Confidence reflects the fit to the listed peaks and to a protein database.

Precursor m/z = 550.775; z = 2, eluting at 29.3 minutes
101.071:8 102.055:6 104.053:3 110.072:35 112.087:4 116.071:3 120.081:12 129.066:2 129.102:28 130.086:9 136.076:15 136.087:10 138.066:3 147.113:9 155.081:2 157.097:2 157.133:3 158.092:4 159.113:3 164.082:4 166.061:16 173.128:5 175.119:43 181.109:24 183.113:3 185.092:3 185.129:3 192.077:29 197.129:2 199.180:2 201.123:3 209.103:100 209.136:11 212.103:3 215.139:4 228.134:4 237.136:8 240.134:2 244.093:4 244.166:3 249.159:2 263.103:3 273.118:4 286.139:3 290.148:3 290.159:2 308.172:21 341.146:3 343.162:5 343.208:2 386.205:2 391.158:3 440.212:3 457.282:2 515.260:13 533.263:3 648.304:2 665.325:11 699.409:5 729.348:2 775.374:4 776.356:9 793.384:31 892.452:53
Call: AHVQDFIDR
ID confidence: 0.90
Modifications: none
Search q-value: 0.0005
Observed mass: 1099.535 Da
Order not fixed by the main ion series: D5-I7
Identified fragments:
ion	m/z
y1	175.119
y2	290.148
y5	665.325
y6	793.384
y7	892.452
y8++	515.260
b2	209.103
b3	308.172
y1-NH3	158.092
y2-NH3	273.118
y3-NH3	386.205
y5-NH3	648.304
y6-H2O	775.374
y6-NH3	776.356
b3-H2O	290.159
a2	181.109
int(VQ)	228.134
int(HV)	237.136
int(QD)	244.093
int(DF)	263.103
int(VQD)	343.162
imm(Q)	101.071
imm(H)	110.072
imm(R-NH3)	112.087
imm(F)	120.081

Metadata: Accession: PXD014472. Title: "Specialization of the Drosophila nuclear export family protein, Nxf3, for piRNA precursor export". Source organism: Drosophila melanogaster. Digestion enzyme: trypsin. MS instrument: Q Exactive HF | fragmentation: HCD.